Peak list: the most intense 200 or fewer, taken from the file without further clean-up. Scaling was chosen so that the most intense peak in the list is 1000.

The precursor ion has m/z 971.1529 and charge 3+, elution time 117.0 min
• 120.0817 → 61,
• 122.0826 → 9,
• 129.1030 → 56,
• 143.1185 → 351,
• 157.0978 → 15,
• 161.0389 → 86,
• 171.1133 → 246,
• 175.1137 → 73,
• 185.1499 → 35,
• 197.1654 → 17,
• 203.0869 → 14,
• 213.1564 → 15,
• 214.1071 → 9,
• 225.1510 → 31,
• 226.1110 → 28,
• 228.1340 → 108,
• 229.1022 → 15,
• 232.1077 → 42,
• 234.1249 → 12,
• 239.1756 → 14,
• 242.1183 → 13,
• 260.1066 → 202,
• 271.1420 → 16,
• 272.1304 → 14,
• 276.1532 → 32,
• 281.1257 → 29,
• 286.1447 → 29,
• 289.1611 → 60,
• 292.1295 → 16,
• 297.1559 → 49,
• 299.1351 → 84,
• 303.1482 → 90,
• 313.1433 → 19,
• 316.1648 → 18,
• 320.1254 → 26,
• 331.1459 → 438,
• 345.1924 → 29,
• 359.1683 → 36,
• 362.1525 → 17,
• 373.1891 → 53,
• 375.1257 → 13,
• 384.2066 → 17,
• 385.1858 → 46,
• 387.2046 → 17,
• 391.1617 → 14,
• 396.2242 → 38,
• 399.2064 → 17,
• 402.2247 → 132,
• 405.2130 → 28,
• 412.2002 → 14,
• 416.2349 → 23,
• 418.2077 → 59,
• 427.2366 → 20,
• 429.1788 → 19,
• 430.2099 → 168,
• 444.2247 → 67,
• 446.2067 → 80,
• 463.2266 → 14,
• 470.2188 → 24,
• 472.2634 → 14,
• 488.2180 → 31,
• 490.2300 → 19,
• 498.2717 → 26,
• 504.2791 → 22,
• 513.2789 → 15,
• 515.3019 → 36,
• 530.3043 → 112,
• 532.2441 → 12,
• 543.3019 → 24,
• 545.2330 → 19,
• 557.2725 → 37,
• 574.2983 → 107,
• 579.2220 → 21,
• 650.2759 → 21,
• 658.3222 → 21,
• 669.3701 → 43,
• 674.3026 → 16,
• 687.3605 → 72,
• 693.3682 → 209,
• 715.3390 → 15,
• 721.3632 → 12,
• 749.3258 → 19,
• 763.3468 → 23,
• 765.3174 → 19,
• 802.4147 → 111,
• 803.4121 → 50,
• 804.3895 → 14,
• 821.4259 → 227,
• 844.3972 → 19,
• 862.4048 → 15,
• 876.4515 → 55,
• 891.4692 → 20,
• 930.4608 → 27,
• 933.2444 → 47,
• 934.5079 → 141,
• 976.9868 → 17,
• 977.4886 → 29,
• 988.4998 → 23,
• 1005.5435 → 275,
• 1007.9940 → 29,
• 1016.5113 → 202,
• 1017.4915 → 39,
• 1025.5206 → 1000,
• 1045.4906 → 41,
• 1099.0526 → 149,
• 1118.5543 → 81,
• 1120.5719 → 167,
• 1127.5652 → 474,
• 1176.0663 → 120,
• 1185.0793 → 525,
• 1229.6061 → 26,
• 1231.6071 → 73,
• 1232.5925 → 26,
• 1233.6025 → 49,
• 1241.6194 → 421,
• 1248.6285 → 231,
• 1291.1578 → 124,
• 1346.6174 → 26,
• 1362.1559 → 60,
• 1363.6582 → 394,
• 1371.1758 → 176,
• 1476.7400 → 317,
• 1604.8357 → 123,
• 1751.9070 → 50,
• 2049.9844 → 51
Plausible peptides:
- AVGCVIDGFPSNFKIDQDALQYQLNR, 99%
Molecular formula: C129H199N35O40S; Precursor error: +1.2 ppm; Matched intensity: 79%; Backbone bonds with an ion: 21 of 25; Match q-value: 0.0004; Organism: Paramecium tetraurelia; Precursor neutral mass: 2910.437 Da
Peak identities: 120.0817 [imm. F], 129.1030 [internal VG-CO], 143.1185 [a2], 157.0978 [internal VG], 161.0389 [internal GC], 171.1133 [b2], 228.1340 [b3], 260.1066 [internal VGC], 281.1257 [internal PSN-H2O], 289.1611 [y2], 292.1295 [internal QY], 299.1351 [internal PSN], 303.1482 [a4], 320.1254 [internal DGF], 331.1459 [b4], 373.1891 [internal GCVI], 405.2130 [internal LQY], 412.2002 [b5-H2O], 430.2099 [b5], 504.2791 [internal FKID], 513.2789 [y4-NH3], 515.3019 [a6], 530.3043 [y4], 543.3019 [b6], 574.2983 [internal PSNFK], 658.3222 [b7], 693.3682 [y5], 715.3390 [b8], 821.4259 [y6], 844.3972 [b9-H2O], 862.4048 [b9], 876.4515 [y14++], 934.5079 [y7], 976.9868 [y16++], 977.4886 [y16++ iso1], 1005.5435 [y8], 1016.5113 [y17-H2O++], 1025.5206 [y17++], 1099.0526 [y18++], 1118.5543 [y19-H2O++], 1120.5719 [y9], 1127.5652 [y19++], 1176.0663 [y20-H2O++], 1185.0793 [y20++], 1231.6071 [y10-NH3], 1241.6194 [y21++], 1248.6285 [y10], 1291.1578 [y22++], 1362.1559 [y24-H2O++], 1363.6582 [y11], 1371.1758 [y24++], 1476.7400 [y12], 1604.8357 [y13], 1751.9070 [y14]

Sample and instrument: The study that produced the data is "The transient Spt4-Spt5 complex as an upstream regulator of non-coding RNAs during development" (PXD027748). The analysed material came from Paramecium tetraurelia. The sample: material: whole-cell extract; time: beginning of sexual cycle (meiosis); medium: WGP medium, then starved; extract: anti-FLAG immunoprecipitate. The protease used was trypsin. The instrument used was Q Exactive.